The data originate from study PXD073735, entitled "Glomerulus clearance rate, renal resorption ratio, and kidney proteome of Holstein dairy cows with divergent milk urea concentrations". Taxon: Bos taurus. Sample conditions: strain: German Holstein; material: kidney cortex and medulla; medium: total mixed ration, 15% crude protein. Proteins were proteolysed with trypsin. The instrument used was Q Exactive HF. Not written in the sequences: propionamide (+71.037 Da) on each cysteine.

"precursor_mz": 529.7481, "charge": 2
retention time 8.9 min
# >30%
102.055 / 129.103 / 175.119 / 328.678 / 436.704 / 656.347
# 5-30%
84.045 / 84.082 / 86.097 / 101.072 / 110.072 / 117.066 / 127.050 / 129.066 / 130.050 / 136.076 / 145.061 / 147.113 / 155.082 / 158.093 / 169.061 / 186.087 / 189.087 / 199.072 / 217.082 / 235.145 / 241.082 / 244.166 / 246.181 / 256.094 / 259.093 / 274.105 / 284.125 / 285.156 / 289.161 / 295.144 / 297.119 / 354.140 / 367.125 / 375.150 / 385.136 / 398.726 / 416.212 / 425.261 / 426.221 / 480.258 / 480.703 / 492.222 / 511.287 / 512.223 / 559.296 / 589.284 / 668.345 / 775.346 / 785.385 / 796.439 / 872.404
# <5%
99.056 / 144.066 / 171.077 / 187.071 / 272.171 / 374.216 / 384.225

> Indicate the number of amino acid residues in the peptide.
Number of residues: 11.

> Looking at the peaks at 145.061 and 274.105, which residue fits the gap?
The gap equals 129.044 and corresponds to glutamate (E), which has a residue mass of 129.043.

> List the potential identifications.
{"GSEEPGGAAQR": "confident"}

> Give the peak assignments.
175.12 -> y1+ +R; 374.22 -> y3+ +AQ; 559.30 -> y6+ +GGA; 656.35 -> y7+ +P; 328.68 -> y7++; 785.39 -> y8+ +E; 145.06 -> b2+ +GS; 274.11 -> b3+ +E; 158.09 -> y1-NH3+; 127.05 -> b2-H2O+; 256.09 -> b3-H2O+; 385.14 -> b4-H2O+; 117.07 -> a2+; 284.13 -> internal-EPG; 84.05 -> E-H2O immonium; 101.07 -> Q immonium; 102.06 -> E immonium
Likely also present: QGQGQSEPGEYHNR (3+), giving 186.09 -> b2+; 289.16 -> y2+; 426.22 -> y3+; 589.28 -> y4+; 775.35 -> y6+; 872.40 -> y7+